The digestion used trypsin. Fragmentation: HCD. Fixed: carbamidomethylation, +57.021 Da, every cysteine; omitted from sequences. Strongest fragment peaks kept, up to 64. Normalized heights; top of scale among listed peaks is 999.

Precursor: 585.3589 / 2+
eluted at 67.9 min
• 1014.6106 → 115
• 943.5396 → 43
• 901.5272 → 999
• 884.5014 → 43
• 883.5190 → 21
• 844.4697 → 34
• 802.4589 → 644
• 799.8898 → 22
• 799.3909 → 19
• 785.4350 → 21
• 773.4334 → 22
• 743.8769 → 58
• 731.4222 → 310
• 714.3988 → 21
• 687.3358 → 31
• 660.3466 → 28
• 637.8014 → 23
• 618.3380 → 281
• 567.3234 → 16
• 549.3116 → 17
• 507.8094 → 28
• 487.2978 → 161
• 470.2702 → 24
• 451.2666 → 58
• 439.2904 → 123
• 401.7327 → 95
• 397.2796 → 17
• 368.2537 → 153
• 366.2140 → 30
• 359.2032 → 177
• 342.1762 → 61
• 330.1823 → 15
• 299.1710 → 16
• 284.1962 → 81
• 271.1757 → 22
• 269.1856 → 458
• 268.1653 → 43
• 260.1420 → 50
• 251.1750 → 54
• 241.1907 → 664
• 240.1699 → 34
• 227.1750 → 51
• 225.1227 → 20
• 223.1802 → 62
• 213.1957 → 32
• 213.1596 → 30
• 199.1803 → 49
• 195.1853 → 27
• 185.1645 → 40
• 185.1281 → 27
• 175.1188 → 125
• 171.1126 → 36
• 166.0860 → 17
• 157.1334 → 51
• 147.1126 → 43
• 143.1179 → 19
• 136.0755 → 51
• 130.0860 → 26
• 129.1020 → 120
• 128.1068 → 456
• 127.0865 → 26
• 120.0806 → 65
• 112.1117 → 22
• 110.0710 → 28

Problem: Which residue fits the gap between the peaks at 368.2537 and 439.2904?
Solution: The separation is 71.0367, consistent with alanine (A) at residue mass 71.0371.

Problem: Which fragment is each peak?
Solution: 175.1188 y(1); 359.2032 y(3); 487.2978 y(4); 618.3380 y(5); 731.4222 y(6); 366.2140 y(6) 2+; 802.4589 y(7); 401.7327 y(7) 2+; 901.5272 y(8); 451.2666 y(8) 2+; 1014.6106 y(9); 507.8094 y(9) 2+; 269.1856 b(2); 368.2537 b(3); 439.2904 b(4); 342.1762 y(3)-NH3; 470.2702 y(4)-NH3; 714.3988 y(6)-NH3; 785.4350 y(7)-NH3; 883.5190 y(8)-H2O; 884.5014 y(8)-NH3; 251.1750 b(2)-H2O; 128.1068 a(1); 241.1907 a(2); 143.1179 int(VA-CO); 157.1334 int(AL-CO); 171.1126 int(VA); 185.1281 int(AL); 185.1645 int(IV-CO); 213.1596 int(IV); 260.1420 int(MK); 284.1962 int(IVA); 397.2796 int(IVAL)

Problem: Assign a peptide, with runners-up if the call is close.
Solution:
* [Acetyl]-LIVALMKPSR: 0.99

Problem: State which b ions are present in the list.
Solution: b2, b3 and b4.